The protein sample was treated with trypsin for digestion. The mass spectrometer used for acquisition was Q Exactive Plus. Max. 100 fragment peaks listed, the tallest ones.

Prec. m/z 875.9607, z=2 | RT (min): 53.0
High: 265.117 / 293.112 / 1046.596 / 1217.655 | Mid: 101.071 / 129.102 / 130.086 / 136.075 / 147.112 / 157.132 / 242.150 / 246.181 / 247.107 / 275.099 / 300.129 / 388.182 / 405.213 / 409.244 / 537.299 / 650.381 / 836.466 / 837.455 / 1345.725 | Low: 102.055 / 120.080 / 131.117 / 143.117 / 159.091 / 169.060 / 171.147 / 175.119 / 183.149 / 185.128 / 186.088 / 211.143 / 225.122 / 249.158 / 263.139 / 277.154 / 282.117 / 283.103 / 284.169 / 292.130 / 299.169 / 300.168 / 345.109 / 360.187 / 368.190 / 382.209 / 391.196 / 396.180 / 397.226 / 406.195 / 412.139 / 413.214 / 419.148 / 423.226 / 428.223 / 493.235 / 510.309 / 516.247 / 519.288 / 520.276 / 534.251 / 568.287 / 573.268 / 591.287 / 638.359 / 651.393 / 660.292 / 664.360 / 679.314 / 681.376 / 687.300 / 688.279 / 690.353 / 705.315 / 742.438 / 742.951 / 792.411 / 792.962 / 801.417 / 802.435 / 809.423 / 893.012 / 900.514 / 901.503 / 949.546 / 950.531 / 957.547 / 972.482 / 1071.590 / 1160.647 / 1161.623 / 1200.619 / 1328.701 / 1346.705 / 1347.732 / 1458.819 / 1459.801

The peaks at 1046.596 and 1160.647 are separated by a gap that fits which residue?
The step is 114.051; asparagine (N) has residue mass 114.043 and matches it.

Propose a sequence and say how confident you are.
EYLQGNPLWLQYVK (99%)

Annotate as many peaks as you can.
147.112	y1
246.181	y2
409.244	y3
537.299	y4
650.381	y5
836.466	y6
949.546	y7
1046.596	y8
1160.647	y9
1217.655	y10
1345.725	y11
1458.819	y12
293.112	b2
406.195	b3
534.251	b4
591.287	b5
705.315	b6
129.102	y1-18
130.086	y1-17
519.288	y4-18
520.276	y4-17
1200.619	y10-17
1328.701	y11-17
275.099	b2-18
388.182	b3-18
516.247	b4-18
573.268	b5-18
687.300	b6-18
102.055	a1
265.117	a2
183.149	int(PL-28)
186.088	int(QG)
211.143	int(PL)
242.150	int(LQ)
249.158	int(YL-28)
263.139	int(YV)
277.154	int(YL)
292.130	int(QY)
299.169	int(LQG)
300.129	int(QGN)
300.168	int(LW)
382.209	int(GNPL)
391.196	int(QYV)
405.213	int(YLQ)
413.214	int(LQGN)
638.359	int(PLWLQ)
101.071	immonium Q
136.075	immonium Y
159.091	immonium W